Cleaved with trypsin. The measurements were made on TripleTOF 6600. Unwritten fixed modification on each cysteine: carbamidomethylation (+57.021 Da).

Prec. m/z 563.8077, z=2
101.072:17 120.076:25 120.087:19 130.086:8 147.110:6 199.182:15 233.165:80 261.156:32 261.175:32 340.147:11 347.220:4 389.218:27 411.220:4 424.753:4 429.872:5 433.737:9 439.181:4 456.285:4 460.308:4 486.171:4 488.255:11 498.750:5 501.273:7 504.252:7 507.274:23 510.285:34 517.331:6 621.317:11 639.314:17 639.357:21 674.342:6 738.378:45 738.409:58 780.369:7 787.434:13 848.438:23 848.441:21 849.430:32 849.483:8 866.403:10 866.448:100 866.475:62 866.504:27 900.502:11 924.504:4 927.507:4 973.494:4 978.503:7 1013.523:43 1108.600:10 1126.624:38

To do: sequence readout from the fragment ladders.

Precursor: m/z 563.8077; charge: 2+; neutral mass: 1125.601 Da.

y ladder, read from the C-terminal end, beginning with water plus a proton (19.018):
y1 147.110: +128.092 = K
y3 347.220: +200.110 = possibly L/I + S, or T + V (order not shown)
y4 510.285: +163.065 = Y
y5 639.314: +129.029 = E
y 1013.523: +374.209 = an unread stretch
How far from the last y ion to MH+? 113.09 = L/I

b series | from N-terminus | start H+ (1.007):
b2 261.156: +260.149 = possibly F + L/I (order not shown)
b3 389.218: +128.062 = Q

Between the cleavages of b 261.156 and y 1013.523, by the precursor mass: 147.06 = F
Between the cleavages of b 389.218 and y 639.314, by the precursor mass: 99.08 = V

These singly charged ions give only part of the sequence: LFQVEY<gap 200.110>K. Any L could be I.

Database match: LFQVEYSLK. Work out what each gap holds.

- SL: calculated 200.116, observed 200.110
Its calculated mass is 1125.607 Da, and the precursor gives 1125.601.

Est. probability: 99%
Peak labels: [(147.11, "y1"), (347.22, "y3"), (510.29, "y4"), (639.31, "y5"), (738.41, "y6"), (866.48, "y7"), (433.74, "y7^2+"), (1013.52, "y8"), (507.27, "y8^2+"), (261.16, "b2"), (389.22, "b3"), (780.37, "b6"), (130.09, "y1-NH3"), (621.32, "y5-H2O"), (848.44, "y7-H2O"), (498.75, "y8-NH3^2+"), (849.43, "b7-H2O"), (233.17, "a2"), (101.07, "Imm-Q")]